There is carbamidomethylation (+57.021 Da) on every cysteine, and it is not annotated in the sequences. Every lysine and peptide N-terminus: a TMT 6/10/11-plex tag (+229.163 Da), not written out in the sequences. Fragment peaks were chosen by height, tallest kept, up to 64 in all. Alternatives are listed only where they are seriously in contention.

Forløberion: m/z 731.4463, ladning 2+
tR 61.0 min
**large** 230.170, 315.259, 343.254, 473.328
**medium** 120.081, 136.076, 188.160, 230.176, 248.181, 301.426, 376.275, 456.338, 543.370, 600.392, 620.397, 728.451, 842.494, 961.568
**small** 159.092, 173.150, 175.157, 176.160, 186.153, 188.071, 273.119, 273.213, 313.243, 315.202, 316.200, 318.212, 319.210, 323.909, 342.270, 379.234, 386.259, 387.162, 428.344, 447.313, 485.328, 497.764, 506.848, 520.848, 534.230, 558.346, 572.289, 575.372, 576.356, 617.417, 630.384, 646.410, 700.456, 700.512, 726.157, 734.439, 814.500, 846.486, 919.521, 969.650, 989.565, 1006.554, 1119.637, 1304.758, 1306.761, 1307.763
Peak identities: 376.275 [y1 +K], 473.328 [y2 +P], 620.397 [y3 +F], 734.439 [y4 +N], 919.521 [y6 +GQ], 1006.554 [y7 +S], 1119.637 [y8 +I], 343.254 [b1 +I], 456.338 [b2 +I], 543.370 [b3 +S], 600.392 [b4 +G], 728.451 [b5 +Q], 842.494 [b6 +N], 989.565 [b7 +F], 315.259 [a1], 428.344 [a2], 700.456 [a5], 814.500 [a6], 961.568 [a7], 273.119 [int(SGQ)], 387.162 [int(SGQN)], 120.081 [immonium F], 230.170 [cleaved tag]
Likeliest peptide: IISGQNFPK (confident, 99%)
PTMs: only the fixed ones | Molecular formula: C62[13C]8H114N14[15N]2O17 | Mass error: +1.6 ppm | Intensity explained: 72% | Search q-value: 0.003 | Precursor neutral mass: 1460.878 Da

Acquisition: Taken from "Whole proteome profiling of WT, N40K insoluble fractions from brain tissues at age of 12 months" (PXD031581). Organism(s): Mus musculus. Experimental condition: run type: fraction series; material: hippocampus; time: 12 months of age; extract: RIPA-insoluble fraction (8 M urea, 2% SDS); tmt mix: wild type and N40K transgenic; fraction: 28. The proteins had been digested by trypsin. The instrument in this experiment was Q Exactive HF; ions were fragmented by HCD.